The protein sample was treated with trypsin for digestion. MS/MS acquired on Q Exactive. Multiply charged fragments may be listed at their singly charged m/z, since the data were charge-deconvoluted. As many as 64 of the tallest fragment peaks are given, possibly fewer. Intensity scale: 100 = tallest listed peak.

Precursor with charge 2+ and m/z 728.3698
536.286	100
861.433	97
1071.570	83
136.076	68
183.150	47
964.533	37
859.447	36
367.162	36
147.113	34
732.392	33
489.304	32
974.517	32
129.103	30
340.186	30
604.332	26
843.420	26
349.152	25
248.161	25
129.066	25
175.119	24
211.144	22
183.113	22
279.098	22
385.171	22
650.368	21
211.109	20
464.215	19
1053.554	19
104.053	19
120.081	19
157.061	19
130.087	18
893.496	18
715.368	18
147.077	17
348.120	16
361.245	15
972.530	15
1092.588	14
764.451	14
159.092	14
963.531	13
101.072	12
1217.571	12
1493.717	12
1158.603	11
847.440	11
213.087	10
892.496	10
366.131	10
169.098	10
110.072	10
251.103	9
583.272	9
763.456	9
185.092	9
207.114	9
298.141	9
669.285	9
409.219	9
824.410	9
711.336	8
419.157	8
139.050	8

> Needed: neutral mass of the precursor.
Applying (m/z − 1.00728) × 2 yields 1454.725 Da.

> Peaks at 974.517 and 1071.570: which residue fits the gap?
Gap of 97.053 observed, consistent with residue mass 97.053 for proline (P).

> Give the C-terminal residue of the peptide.
K (lysine).

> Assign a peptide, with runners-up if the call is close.
[Gln->pyro-Glu]-QVSSPLEQDGALTK (99%)

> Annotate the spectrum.
m/z 101.072: imm. Q
m/z 129.066: internal GA
m/z 129.103: y1-18
m/z 130.087: y1-17
m/z 147.113: y1
m/z 183.113: a2
m/z 183.150: internal PL-28
m/z 185.092: internal SP
m/z 211.109: b2
m/z 211.144: internal PL
m/z 248.161: y2
m/z 298.141: b3
m/z 340.186: internal PLE
m/z 361.245: y3
m/z 367.162: b4-18
m/z 385.171: b4
m/z 464.215: b5-18
m/z 489.304: y5
m/z 536.286: y10^2
m/z 583.272: internal PLEQD
m/z 604.332: y6
m/z 715.368: y7-17
m/z 732.392: y7
m/z 843.420: y8-18
m/z 861.433: y8
m/z 974.517: y9
m/z 1053.554: y10-18
m/z 1071.570: y10
m/z 1158.603: y11